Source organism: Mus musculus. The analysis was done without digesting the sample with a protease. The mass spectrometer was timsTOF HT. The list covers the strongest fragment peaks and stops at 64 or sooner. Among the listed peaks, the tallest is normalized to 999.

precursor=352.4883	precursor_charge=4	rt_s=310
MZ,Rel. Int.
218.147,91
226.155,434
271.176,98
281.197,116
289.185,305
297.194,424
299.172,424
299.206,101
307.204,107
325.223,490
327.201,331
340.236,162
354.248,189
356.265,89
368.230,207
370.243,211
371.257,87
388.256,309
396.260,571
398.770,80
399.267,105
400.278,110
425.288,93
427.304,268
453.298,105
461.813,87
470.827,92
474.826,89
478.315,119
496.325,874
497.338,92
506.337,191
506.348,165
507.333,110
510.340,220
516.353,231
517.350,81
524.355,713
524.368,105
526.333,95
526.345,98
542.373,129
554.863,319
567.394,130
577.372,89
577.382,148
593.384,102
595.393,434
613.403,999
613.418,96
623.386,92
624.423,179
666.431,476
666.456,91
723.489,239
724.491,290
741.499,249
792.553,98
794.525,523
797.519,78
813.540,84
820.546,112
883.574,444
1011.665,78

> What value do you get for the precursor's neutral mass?
M = (m/z − 1.00728) × 4 = 1405.924 Da.

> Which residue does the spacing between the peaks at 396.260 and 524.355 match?
The match is lysine (K): gap 128.095, residue mass 128.095.

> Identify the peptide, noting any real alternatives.
AVKPKAAKPKVAKA
Est. probability: 0.99

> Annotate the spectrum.
y2 = 218.147, internal-KP = 226.155, y3-H2O = 271.176, b3-H2O = 281.197, y3 = 289.185, internal-PKA = 297.194, b3 = 299.206, y6²⁺ = 307.204, internal-VKP = 325.223, internal-KPK = 354.248, internal-PKAA = 368.230, y11³⁺ = 370.243, y7²⁺ = 371.257, y4 = 388.256, b4 = 396.260, internal-KPKA = 425.288, internal-KVAK = 427.304, internal-PKAAK = 496.325, y10²⁺ = 506.337, b5-H2O = 506.348, b5-NH3 = 507.333, b10²⁺ = 510.340, y5 = 516.353, b5 = 524.355, y11²⁺ = 554.863, a6 = 567.394, b6-H2O = 577.382, b6 = 595.393, y6 = 613.403, b7 = 666.431, y7 = 741.499, b8 = 794.525, y9 = 883.574, y10 = 1011.665

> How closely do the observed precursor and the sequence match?
Calculated m/z 352.4856 implies an error of +7.7 ppm.

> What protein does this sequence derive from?
Histone H1.2 (H1-2, P15864), residues 191 to 204.

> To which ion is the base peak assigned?
m/z 613.403 corresponds to y6, i.e. the last 6 residues (PKVAKA), charge 1+.

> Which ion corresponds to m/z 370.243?
The peak at m/z 370.243 belongs to y11³⁺, i.e. the last 11 residues (PKAAKPKVAKA), charge 3+.